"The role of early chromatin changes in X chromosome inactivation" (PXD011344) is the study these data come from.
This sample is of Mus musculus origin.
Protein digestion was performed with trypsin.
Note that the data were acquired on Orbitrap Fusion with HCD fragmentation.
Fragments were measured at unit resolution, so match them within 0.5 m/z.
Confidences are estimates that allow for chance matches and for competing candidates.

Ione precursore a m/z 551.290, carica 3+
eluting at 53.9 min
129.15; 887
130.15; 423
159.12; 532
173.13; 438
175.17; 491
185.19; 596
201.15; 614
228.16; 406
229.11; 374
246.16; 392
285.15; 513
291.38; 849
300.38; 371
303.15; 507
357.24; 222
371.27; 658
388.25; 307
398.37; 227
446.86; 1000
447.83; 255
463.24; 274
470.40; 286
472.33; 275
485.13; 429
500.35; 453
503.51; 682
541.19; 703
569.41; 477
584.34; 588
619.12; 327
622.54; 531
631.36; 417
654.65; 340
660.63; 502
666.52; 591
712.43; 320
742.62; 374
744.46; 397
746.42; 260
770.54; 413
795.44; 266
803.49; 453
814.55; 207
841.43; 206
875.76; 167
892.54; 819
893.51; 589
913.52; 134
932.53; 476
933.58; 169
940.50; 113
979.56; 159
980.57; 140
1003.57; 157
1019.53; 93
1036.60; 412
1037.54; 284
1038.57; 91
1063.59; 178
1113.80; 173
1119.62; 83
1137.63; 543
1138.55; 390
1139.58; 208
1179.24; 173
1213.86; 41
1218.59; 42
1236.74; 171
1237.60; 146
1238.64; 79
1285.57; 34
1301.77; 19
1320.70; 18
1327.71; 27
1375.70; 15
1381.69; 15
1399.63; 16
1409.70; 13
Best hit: MNGLVTGSPEMFKLK
Reliability: confident, 99%
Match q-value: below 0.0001 | Observed mass: 1650.848 Da
Fragment annotation:
129.15 y1-H2O
228.16 b2-H2O
246.16 b2
285.15 b3-H2O
303.15 b3
388.25 y3
398.37 y6++ or b4-H2O
446.86 y7++
569.41 y10++
619.12 y11++
666.52 y5
795.44 y6
892.54 y7
893.51 y7 13C
979.56 y8
1019.53 y9-NH3
1036.60 y9
1037.54 y9 13C
1119.62 y10-H2O
1137.63 y10
1138.55 y10 13C
1218.59 y11-H2O
1236.74 y11
1237.60 y11 13C